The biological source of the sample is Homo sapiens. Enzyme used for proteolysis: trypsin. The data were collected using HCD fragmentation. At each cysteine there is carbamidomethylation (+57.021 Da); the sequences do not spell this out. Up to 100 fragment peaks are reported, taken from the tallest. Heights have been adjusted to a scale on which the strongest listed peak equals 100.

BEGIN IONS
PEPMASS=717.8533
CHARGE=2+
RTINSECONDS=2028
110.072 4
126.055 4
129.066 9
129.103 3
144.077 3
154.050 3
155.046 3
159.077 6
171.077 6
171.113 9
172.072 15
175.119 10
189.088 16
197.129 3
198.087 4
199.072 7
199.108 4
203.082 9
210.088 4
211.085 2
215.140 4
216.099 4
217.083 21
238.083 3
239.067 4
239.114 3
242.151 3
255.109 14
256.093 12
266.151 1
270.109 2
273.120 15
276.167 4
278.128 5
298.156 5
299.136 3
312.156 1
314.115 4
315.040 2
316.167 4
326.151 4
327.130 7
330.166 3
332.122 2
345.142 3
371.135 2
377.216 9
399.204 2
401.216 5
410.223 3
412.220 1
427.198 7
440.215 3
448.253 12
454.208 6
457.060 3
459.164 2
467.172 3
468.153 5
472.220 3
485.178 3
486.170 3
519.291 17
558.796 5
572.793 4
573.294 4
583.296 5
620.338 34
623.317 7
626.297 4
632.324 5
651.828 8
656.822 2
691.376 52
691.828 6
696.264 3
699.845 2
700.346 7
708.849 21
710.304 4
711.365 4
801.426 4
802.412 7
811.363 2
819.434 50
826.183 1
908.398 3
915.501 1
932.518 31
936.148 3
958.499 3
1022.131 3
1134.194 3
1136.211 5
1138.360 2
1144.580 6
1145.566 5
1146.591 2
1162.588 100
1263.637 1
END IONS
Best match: (carb)-N(deam)GTWLQATAATTR - almost certain
Modifications: carbamylation on the N-terminus and deamidation on N1
Monoisotopic mass: 1433.6899 Da
Error: +1.5 ppm
Intensity explained: 35%
Ion assignments: 175.119 is y1+, 276.167 is y2+, 377.216 is y3+, 401.216 is y8-H2O++, 410.223 is y8++, 448.253 is y4+, 485.178 is b4-H2O+, 519.291 is y5+, 620.338 is y6+, 691.376 is y7+, 708.849 is prec-H2O++, 801.426 is y8-H2O+, 802.412 is y8-NH3+, 819.434 is y8+, 932.518 is y9+